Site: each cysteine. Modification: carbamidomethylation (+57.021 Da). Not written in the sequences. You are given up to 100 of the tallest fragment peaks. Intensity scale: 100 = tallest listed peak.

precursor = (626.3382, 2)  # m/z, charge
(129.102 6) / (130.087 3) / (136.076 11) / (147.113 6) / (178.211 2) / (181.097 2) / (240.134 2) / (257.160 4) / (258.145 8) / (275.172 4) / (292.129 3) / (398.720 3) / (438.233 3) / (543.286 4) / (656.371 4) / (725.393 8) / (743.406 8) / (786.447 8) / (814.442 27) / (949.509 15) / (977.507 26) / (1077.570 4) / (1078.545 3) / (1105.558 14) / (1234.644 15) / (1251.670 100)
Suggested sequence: RAVSELSAYQK, very strong
Mass error: -0.0 ppm; Bonds covered: 6 of 10; Order not shown by the fragments: R1-E5
Fragment assignments: 129.102 -> y1-H2O, 130.087 -> y1-NH3, 136.076 -> immonium Y, 147.113 -> y1, 257.160 -> y2-H2O, 258.145 -> y2-NH3, 275.172 -> y2, 292.129 -> int(YQ), 398.720 -> b8-H2O²⁺, 438.233 -> y3, 543.286 -> b5, 656.371 -> b6, 725.393 -> b7-H2O, 743.406 -> b7, 786.447 -> a8, 814.442 -> b8, 949.509 -> a9, 977.507 -> b9, 1077.570 -> y10-H2O, 1078.545 -> y10-NH3, 1105.558 -> b10, 1251.670 -> prec

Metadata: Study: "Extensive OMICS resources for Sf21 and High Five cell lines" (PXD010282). The study covers Spodoptera frugiperda and Trichoplusia ni. Sample details: strain: High Five; material: cells; extract: tryptic peptides, high pH reversed-phase prefractionated; method: MaxQuant Andromeda peak list, HCD FTMS. The proteins underwent trypsin digestion. Multiply charged fragments may be listed at their singly charged m/z, since the data were charge-deconvoluted.